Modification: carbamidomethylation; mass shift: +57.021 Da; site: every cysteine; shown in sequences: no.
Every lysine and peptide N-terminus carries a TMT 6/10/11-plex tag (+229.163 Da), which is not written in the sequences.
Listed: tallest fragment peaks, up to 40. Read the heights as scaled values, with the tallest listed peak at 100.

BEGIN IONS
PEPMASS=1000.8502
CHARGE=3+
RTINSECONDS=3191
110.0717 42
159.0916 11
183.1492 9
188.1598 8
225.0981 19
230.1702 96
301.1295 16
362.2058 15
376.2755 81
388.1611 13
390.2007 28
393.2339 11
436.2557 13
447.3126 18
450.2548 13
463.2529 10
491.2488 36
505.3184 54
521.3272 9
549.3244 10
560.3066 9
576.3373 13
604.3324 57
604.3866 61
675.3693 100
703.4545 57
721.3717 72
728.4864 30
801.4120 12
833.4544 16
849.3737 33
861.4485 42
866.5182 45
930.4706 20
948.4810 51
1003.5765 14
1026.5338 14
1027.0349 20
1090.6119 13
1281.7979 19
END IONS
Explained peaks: imm. H 110.0717; imm. W 159.0916; internal SH 225.0981; cleaved tag 230.1702; internal HY 301.1295; a1+ 362.2058; y1+ 376.2755; internal SHY 388.1611; b1+ 390.2007; a2+ 463.2529; b2+ 491.2488; y2+ 505.3184; a3+ 576.3373; b3+ 604.3324; y3+ 604.3866; b4+ 675.3693; y4+ 703.4545; a5+ 833.4544; b5+ 861.4485; y5+ 866.5182; b6-H2O+ 930.4706; b6+ 948.4810; y6+ 1003.5765; y17++ 1027.0349; y7+ 1090.6119
Peptide: CTLAWSPPLQ[-17.0265]DGGSDISHYVVEK, doubtful, 35%; or something unlisted, leaning, 65%
Observed mass: 2999.529 Da

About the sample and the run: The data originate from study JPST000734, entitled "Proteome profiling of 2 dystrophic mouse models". The sample was taken from Mus musculus. Sample details: strain: C57BL/6 background; material: tibialis anterior muscle; health: mixed: healthy and Duchenne muscular dystrophy models; multiplexed genotypes: wild type, mdx, mdx52 (3 mice each); fraction: IEF fraction 51. Protein cleavage by trypsin. For these measurements the instrument was Q Exactive and fragmentation was done by HCD.